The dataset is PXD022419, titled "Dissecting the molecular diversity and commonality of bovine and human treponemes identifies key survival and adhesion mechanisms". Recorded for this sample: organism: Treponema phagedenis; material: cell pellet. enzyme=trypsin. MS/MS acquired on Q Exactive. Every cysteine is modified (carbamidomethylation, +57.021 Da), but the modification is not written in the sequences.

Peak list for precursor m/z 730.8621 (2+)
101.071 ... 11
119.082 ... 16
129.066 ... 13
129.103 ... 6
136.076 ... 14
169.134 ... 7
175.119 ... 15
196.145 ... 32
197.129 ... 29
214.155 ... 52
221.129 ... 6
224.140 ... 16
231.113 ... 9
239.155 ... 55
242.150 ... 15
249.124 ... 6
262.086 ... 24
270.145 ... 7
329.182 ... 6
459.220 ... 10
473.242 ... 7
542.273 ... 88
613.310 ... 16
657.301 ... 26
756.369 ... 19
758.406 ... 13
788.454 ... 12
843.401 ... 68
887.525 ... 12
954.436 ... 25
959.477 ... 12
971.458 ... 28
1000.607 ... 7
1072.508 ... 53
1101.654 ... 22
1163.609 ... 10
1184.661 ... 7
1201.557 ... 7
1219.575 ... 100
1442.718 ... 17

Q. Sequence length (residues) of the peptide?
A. Number of residues: 12.

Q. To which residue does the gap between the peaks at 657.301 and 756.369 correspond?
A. The spacing of 99.068 matches valine (V), whose residue mass is 99.068.

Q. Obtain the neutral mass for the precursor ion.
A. 1459.710 Da. Working: subtract the proton mass 1.00728 from the m/z, then multiply by 2.

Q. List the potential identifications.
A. QIFTQSVDGFYR
Assignment confidence: 99%
Also possible: none in contention

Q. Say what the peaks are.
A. y1 at 175.119 | y4 at 542.273 | y5 at 657.301 | y6 at 756.369 | y7 at 843.401 | y8 at 971.458 | y9 at 1072.508 | y10 at 1219.575 | b2 at 242.150 | y8-NH3 at 954.436 | y10-H2O at 1201.557 | b2-H2O at 224.140 | b4-NH3 at 473.242 | a1 at 101.071 | a2 at 214.155 | int. FT-CO at 221.129 | int. FT-H2O at 231.113 | int. FT at 249.124 | imm(Y) at 136.076
Another precursor seems to contribute: TCVTLVTQVVVDK, charge 2, m/z 731.40; its peaks: b2 at 262.086 | y7 at 788.454 | y8 at 887.525 | y9 at 1000.607 | y10 at 1101.654